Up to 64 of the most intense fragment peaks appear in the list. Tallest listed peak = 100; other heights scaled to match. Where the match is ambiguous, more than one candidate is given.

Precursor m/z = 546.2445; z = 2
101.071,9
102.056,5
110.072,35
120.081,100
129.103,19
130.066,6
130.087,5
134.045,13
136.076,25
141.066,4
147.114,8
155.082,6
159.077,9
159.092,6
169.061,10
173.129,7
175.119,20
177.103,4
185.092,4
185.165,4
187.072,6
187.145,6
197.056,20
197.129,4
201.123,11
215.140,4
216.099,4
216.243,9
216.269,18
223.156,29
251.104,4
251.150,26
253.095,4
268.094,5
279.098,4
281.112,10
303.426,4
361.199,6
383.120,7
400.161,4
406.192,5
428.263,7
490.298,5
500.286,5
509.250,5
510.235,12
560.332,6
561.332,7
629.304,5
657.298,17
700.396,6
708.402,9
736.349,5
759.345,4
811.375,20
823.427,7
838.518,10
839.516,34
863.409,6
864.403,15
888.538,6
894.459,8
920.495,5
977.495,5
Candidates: {"GSIHDFPGFD": "uncertain, 50%", "anything else": "uncertain, 50%"}
What each peak is: Imm-H at 110.072; Imm-F at 120.081; y1 at 134.045; y2 at 281.112; internal HDF at 400.161; b8^2+ at 406.192; b5 at 510.235; a6 at 629.304; b6 at 657.298; b7-H2O at 736.349; b8 at 811.375

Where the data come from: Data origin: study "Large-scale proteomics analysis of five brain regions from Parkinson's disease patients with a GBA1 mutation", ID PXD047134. The sample was sourced from Homo sapiens. Experimental condition: material: brain tissue; clinical group: idiopathic Parkinson's disease. Protease: trypsin. Which instrument and fragmentation? Q Exactive HF and HCD.